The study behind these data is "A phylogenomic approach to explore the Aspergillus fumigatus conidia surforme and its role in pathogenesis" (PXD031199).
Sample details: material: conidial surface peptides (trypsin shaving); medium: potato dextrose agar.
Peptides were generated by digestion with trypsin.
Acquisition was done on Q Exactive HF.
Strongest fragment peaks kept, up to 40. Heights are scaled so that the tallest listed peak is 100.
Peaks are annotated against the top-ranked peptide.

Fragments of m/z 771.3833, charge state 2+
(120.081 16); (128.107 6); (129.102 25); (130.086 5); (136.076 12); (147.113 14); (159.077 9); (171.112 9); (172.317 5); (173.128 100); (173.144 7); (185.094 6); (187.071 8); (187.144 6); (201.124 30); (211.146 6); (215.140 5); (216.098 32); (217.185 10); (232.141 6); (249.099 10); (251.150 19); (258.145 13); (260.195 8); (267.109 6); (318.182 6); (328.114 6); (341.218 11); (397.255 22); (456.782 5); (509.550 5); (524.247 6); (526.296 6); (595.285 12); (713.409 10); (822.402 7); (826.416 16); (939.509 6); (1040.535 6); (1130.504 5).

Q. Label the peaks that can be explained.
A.
* 147.113 = y1 +K
* 260.195 = y2 +L
* 397.255 = y3 +H
* 526.296 = y4 +E
* 826.416 = y6 +NW
* 939.509 = y7 +L
* 1040.535 = y8 +T
* 201.124 = b2 +SL
* 258.145 = b3 +G
* 129.102 = y1-H2O
* 130.086 = y1-NH3
* 173.128 = a2
* 159.077 = GE-CO internal
* 171.112 = LG internal
* 187.071 = GE internal
* 187.144 = TL-CO internal
* 215.140 = TL internal
* 249.099 = EH-H2O internal
* 251.150 = HL internal
* 267.109 = EH internal

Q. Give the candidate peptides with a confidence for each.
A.
  SLGEDTLNWEHLK: firm, 99%